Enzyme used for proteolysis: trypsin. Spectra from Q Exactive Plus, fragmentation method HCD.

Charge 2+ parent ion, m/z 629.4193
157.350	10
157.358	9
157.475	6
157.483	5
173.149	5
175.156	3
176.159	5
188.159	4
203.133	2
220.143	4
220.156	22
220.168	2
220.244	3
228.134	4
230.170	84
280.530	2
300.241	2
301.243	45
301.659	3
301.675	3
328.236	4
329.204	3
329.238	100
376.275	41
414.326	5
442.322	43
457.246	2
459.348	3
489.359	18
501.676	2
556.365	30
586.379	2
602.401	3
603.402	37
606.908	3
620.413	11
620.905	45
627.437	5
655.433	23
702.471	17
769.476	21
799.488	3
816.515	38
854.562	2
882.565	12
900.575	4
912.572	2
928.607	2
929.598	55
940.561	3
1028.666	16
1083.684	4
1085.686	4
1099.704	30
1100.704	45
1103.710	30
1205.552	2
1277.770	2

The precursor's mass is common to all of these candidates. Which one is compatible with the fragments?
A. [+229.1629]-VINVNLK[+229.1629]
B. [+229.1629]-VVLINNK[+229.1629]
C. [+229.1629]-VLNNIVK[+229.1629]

Answer: A, [+229.1629]-VINVNLK[+229.1629]. Compare the matched b and y ions: 12 for A, 4 for B and 8 for C.

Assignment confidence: 99%
Peak identities:
m/z 376.28: y1
m/z 489.36: y2
m/z 603.40: y3
m/z 702.47: y4
m/z 816.52: y5
m/z 929.60: y6
m/z 329.24: b1
m/z 442.32: b2
m/z 556.37: b3
m/z 655.43: b4
m/z 769.48: b5
m/z 882.57: b6
m/z 586.38: y3-NH3
m/z 799.49: y5-NH3
m/z 912.57: y6-NH3
m/z 301.24: a1
m/z 414.33: a2
m/z 627.44: a4
m/z 854.56: a6
m/z 620.41: parent-H2O++
m/z 620.91: parent-NH3++
m/z 228.13: internal IN
m/z 230.17: intact tag